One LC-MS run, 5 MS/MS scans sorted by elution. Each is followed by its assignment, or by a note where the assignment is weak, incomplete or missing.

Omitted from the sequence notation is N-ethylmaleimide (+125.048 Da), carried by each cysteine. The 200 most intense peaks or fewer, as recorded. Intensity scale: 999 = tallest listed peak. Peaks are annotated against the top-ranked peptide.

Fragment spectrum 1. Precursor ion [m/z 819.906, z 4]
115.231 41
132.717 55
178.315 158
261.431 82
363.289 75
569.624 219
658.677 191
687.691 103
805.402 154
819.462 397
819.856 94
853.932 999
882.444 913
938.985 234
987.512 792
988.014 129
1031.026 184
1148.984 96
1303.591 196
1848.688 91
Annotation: 853.932 (y17(2+)); 882.444 (y18(2+)); 987.512 (y20(2+)); 938.985 (y19(2+)); 569.624 (y17(3+)); 1303.591 (b14); 658.677 (y20(3+)); 1031.026 (y21(2+)); 805.402 (y16(2+)); 988.014 (y20(2+) 13C); 687.691 (y21(3+))
Best hit: VRNGSQQGSSGSASPIGPPPGRPYPSSGPPSASR
Conf.: about even
Other possibilities: n/a

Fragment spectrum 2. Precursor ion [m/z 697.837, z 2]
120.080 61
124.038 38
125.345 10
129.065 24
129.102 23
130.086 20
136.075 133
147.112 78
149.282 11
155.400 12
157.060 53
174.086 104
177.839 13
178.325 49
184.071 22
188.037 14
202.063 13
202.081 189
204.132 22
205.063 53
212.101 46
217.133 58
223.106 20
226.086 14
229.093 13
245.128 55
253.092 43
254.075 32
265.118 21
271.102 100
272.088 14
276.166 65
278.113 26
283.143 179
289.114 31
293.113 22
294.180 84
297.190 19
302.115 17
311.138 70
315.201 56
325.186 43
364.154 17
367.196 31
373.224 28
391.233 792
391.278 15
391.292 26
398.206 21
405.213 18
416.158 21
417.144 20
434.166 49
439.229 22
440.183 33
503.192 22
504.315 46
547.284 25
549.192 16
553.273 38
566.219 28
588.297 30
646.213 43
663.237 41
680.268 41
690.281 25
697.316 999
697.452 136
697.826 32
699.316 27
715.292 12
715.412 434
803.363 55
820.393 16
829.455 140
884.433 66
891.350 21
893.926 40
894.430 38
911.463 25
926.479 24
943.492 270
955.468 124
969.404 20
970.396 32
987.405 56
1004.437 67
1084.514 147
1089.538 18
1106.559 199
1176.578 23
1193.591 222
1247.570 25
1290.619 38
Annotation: 391.233 (y3); 715.412 (y6); 943.492 (y8); 1193.591 (y10); 1106.559 (y9); 202.081 (b2); 829.455 (y7); 136.075 (immonium Y); 174.086 (a2); 271.102 (b3-H2O); 294.180 (y2); 147.112 (y1); 1004.437 (b9); 120.080 (immonium F); 217.133 (int. PF-CO); 987.405 (b9-NH3); 245.128 (int. PF); 434.166 (b4-H2O); 212.101 (int. NP); 504.315 (y4); 325.186 (int. PNI); 663.237 (b6-NH3); 680.268 (b6); 289.114 (b3); 588.297 (y10-H2O(2+)); 373.224 (y3-H2O); 566.219 (b5); 278.113 (int. YN); 129.102 (y1-H2O); 439.229 (int. NPNI); 184.071 (b2-H2O); 891.350 (b8); 130.086 (y1-NH3); 1089.538 (y9-NH3); 549.192 (b5-NH3); 272.088 (b3-NH3); 229.093 (int. NN)
Best hit: NSSYNNPNIPFK
Conf.: almost certain
Other possibilities: n/a
Bonds covered: 9 of 11

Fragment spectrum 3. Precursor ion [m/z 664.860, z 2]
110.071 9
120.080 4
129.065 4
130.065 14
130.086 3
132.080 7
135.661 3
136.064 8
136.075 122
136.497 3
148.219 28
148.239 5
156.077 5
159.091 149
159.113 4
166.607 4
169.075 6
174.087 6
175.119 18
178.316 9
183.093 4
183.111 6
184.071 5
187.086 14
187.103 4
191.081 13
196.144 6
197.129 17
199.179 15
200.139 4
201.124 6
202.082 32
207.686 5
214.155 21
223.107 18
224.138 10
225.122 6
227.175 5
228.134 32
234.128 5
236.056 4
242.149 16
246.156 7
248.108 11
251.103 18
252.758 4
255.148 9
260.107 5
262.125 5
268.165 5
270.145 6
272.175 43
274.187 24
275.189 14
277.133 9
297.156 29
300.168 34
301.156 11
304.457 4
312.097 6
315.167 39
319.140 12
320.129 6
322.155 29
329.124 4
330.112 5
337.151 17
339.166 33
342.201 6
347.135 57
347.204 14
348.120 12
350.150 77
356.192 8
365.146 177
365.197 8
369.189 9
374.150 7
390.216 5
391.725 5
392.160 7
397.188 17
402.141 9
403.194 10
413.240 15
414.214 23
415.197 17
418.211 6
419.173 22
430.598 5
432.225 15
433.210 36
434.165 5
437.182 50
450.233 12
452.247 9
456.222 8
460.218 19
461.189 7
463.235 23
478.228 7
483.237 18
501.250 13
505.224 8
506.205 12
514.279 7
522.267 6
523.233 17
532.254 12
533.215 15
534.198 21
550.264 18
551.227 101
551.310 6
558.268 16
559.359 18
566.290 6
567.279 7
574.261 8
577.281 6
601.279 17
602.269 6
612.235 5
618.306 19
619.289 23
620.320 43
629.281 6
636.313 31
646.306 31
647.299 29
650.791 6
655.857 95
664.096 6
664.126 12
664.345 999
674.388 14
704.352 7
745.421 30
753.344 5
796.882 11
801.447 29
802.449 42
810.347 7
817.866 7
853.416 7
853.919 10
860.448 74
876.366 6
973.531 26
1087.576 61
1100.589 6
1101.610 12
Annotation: 655.857 (precursor-H2O(2+)); 860.448 (y8); 1087.576 (y10); 339.166 (b3-NH3); 745.421 (y7); 973.531 (y9); 214.155 (a2); 559.359 (y5); 175.119 (y1); 242.149 (b2); 674.388 (y6); 347.204 (y3); 224.138 (b2-H2O); 452.247 (b4-NH3); 356.192 (b3); 567.279 (b5-NH3); 246.156 (y2); 566.290 (b5-H2O); 225.122 (b2-NH3); 753.344 (b7-NH3)
Best hit: QLNLDADLVTAR
Conf.: almost certain
Other possibilities: n/a
Bonds covered: 9 of 11

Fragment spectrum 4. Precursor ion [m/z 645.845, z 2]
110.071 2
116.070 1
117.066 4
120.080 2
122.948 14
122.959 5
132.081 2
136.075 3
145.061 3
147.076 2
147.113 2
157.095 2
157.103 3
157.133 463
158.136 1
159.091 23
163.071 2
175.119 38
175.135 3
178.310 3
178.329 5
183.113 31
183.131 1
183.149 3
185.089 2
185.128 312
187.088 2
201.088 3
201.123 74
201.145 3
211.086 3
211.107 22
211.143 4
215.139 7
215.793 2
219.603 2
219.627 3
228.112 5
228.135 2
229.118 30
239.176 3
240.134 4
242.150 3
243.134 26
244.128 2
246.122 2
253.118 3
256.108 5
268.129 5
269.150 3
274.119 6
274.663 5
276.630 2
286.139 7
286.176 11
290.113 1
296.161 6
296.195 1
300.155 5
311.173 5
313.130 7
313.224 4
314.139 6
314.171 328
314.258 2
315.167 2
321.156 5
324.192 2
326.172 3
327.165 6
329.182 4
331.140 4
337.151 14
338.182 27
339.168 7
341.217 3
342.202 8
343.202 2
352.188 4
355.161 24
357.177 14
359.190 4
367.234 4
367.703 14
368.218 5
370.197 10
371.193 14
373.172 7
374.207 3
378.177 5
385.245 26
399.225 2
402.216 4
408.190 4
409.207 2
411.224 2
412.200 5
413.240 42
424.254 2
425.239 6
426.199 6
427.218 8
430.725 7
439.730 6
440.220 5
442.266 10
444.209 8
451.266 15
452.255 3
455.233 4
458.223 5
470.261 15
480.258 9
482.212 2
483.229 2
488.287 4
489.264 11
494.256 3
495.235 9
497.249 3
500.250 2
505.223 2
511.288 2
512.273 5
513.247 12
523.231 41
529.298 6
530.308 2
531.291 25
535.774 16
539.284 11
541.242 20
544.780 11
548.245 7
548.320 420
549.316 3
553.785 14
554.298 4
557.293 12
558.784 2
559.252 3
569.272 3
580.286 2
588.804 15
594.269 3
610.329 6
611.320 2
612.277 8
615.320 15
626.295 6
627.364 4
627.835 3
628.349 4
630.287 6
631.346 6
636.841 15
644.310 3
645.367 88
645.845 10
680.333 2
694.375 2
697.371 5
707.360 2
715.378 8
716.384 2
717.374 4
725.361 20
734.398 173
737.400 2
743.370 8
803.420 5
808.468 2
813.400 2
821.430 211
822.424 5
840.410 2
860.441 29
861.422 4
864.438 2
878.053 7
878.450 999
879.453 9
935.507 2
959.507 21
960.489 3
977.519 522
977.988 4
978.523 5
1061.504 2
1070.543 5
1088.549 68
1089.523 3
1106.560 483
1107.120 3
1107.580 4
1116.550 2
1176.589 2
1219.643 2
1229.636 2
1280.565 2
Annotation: 878.450 (y7); 977.519 (y8); 1106.560 (y9); 157.133 (a2); 548.320 (y4); 314.171 (b3); 185.128 (b2); 821.430 (y6); 734.398 (y5); 201.123 (int. EV-CO); 1088.549 (y9-H2O); 413.240 (b4); 175.119 (y1); 229.118 (int. EV); 860.441 (y7-H2O); 338.182 (y2); 243.134 (int. IE); 385.245 (a4); 531.291 (y4-NH3); 159.091 (immonium W); 211.107 (int. EV-H2O); 959.507 (y8-H2O); 725.361 (b7-H2O); 470.261 (b5); 451.266 (y3); 636.841 (precursor-H2O(2+)); 367.703 (y5(2+)); 553.785 (y9(2+)); 557.293 (b6); 544.780 (y9-H2O(2+)); 489.264 (y8(2+)); 286.176 (a3); 539.284 (b6-H2O); 442.266 (a5); 645.845 (precursor(2+)); 879.453 (y7 13C); 480.258 (y8-H2O(2+)); 743.370 (b7); 342.202 (int. IEV); 715.378 (a7); 215.139 (int. IE-CO); 313.130 (int. GSW-H2O); 373.172 (int. EVGS); 286.139 (int. EVG); 430.725 (y7-H2O(2+)); 274.119 (int. SW); 296.161 (b3-H2O); 439.730 (y7(2+)); 529.298 (a6); 610.329 (y10(2+)); 268.129 (int. EVG-H2O); 256.108 (int. SW-H2O); 321.156 (y2-NH3); 978.523 (y8 13C); 803.420 (y6-H2O); 861.422 (y7-NH3); 359.190 (y5-NH3(2+)); 717.374 (y5-NH3); 402.216 (y6-H2O(2+)); 117.066 (int. GS-CO); 331.140 (int. GSW); 211.143 (int. PL); 145.061 (int. GS); 136.075 (immonium Y); 452.255 (b5-H2O); 374.207 (int. PLY); 960.489 (y8-NH3); 183.149 (int. PL-CO); 716.384 (a7 13C); 1219.643 (y10); 324.192 (int. IEV-H2O); 244.128 (int. VGS); 411.224 (y6(2+)); 935.507 (b9-H2O); 530.308 (y4-H2O); 246.122 (int. SW-CO); 399.225 (int. IEVG); 158.136 (a2 13C)
Best hit: AIEVGSWPLYR
Conf.: almost certain
Other possibilities: n/a
Bonds covered: 10 of 10

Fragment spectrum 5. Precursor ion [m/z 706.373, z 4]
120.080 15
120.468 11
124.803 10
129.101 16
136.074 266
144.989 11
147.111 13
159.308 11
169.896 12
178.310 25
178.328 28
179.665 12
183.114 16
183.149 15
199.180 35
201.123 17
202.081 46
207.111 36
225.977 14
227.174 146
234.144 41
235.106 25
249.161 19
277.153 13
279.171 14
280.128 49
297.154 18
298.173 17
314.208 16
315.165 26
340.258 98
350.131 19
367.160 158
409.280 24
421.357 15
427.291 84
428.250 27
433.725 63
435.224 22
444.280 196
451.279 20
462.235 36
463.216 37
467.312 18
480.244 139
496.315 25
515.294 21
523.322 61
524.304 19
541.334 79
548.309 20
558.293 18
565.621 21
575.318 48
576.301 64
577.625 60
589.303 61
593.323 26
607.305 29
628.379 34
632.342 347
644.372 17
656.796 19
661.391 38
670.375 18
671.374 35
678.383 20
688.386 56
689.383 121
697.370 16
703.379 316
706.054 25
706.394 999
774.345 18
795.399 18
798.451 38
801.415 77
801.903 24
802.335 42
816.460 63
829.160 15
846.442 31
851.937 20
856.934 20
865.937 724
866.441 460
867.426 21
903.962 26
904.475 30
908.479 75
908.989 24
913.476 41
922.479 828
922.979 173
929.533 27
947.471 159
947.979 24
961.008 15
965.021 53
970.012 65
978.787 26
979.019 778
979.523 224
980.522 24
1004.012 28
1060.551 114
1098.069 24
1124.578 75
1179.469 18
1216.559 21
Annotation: 922.479 (b17(2+)); 979.019 (b18(2+)); 865.937 (b16(2+)); 866.441 (b16(2+) 13C); 632.342 (y6); 703.379 (y7); 136.074 (immonium Y); 979.523 (b18(2+) 13C); 444.280 (y4); 922.979 (b17(2+) 13C); 947.471 (y17(2+)); 227.174 (int. LL); 1060.551 (b19(2+)); 801.415 (b15(2+)); 1124.578 (b21(2+)); 970.012 (b18-H2O(2+)); 816.460 (b8); 433.725 (y8(2+)); 577.625 (b16(3+)); 575.318 (y5); 234.144 (y2); 913.476 (b17-H2O(2+)); 798.451 (b8-H2O); 207.111 (int. YA-CO); 199.180 (int. LL-CO); 628.379 (b6); 846.442 (y15(2+)); 1004.012 (y18(2+)); 929.533 (b9); 903.962 (y16(2+)); 235.106 (int. YA); 947.979 (y17(2+) 13C); 515.294 (b5); 856.934 (b16-H2O(2+)); 249.161 (int. LY-CO); 558.293 (y5-NH3); 201.123 (int. IS); 298.173 (int. PIS); 183.114 (int. IS-H2O); 129.101 (y1-H2O); 120.080 (immonium F); 147.111 (y1); 277.153 (int. LY)
Best hit: KPAAFISTISDERGQELLYAGMPISK
Conf.: almost certain
Other possibilities: n/a
Bonds covered: 16 of 25

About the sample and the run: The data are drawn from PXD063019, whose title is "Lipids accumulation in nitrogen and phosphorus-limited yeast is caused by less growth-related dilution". The study's record names Yarrowia lipolytica and Rhodotorula toruloides. Conditions of this sample: strain: IFO0880; material: cells; method: label-free data-dependent acquisition, Orbitrap Fusion Lumos. Digestion: trypsin. The technique used to fragment the peptides was HCD.